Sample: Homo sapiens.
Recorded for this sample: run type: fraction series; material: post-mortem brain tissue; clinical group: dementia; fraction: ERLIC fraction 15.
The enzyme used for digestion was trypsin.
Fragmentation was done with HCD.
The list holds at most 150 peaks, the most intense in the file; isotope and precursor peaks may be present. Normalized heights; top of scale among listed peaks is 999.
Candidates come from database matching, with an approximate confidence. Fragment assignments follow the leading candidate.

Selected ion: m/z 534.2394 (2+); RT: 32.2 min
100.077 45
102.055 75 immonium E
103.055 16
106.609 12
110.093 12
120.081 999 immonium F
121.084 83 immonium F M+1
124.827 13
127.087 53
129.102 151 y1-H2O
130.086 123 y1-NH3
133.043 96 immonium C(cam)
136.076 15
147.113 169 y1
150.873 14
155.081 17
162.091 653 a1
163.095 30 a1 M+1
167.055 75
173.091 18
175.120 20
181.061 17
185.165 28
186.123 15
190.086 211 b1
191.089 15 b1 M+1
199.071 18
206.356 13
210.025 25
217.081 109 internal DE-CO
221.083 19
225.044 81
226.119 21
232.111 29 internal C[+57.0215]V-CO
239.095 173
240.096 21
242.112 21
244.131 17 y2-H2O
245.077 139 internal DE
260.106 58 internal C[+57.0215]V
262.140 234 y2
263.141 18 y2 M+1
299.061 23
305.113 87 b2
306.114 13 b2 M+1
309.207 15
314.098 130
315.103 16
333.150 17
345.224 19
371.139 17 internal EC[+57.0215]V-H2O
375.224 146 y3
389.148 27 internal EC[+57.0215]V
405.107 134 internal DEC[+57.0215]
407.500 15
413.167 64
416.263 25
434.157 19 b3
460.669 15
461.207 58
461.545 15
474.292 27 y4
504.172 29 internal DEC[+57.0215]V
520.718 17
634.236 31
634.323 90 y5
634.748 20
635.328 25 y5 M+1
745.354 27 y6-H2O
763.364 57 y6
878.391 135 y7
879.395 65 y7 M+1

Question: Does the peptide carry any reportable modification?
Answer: Yes, namely acetylation on the N-terminus and carbamidomethylation on C4.

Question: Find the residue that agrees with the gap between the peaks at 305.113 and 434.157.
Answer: The gap equals 129.044 and corresponds to glutamate (E), which has a residue mass of 129.043.

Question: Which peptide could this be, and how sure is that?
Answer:
#1 [+42.0106]-FDEC[+57.0215]VLDK [very high]

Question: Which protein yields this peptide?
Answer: NADH dehydrogenase [ubiquinone] 1 alpha subcomplex subunit 8 (NDUFA8, P51970), residues 107 to 114.

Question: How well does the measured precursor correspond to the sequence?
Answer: Expected m/z 534.2393; deviation +0.1 ppm.

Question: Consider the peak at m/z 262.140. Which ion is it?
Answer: mz=262.140; ion=y2; description=the last 2 residues (DK), charge 1+